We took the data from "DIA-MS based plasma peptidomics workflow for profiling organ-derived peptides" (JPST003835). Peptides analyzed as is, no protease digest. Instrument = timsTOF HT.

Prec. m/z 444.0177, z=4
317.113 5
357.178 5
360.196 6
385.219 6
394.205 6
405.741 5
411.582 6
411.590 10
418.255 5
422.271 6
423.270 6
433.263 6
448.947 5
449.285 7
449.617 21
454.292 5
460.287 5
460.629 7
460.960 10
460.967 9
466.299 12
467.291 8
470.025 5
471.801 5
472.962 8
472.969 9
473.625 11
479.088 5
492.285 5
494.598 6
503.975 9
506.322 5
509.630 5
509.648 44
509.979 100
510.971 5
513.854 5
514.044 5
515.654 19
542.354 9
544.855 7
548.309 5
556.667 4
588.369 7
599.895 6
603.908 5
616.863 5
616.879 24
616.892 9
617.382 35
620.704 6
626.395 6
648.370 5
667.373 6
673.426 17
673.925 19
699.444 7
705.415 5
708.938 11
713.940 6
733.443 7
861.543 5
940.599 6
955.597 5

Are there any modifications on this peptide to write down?
No reportable modification.

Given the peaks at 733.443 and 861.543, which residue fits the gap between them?
They sit 128.100 apart, and that matches lysine (K) (residue mass 128.095).

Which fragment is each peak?
733.443 y6 | 861.543 y7 +K | 544.855 y9^2 +KV | 588.369 y10^2 +S | 616.879 y11^2 +G | 411.590 y11^3 | 673.426 y12^2 +L | 449.285 y12^3 | 708.938 y13^2 +A | 472.962 y13^3 | 515.654 y14^3 +Q | 357.178 b3 +DLQ | 617.382 y11^2 iso1 | 673.925 y12^2 iso1

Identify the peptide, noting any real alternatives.
DLQALGSKVKAQKKKM (confident)

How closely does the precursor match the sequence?
Referenced to the computed m/z of 444.0158, the error is +4.2 ppm.

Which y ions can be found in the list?
y6, y7, y9, y10, y11, y12, y13 and y14.

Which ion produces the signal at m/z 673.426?
The peak at m/z 673.426 is assigned to y12^2, which represents the last 12 residues (LGSKVKAQKKKM), charge 2+.

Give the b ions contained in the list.
b3.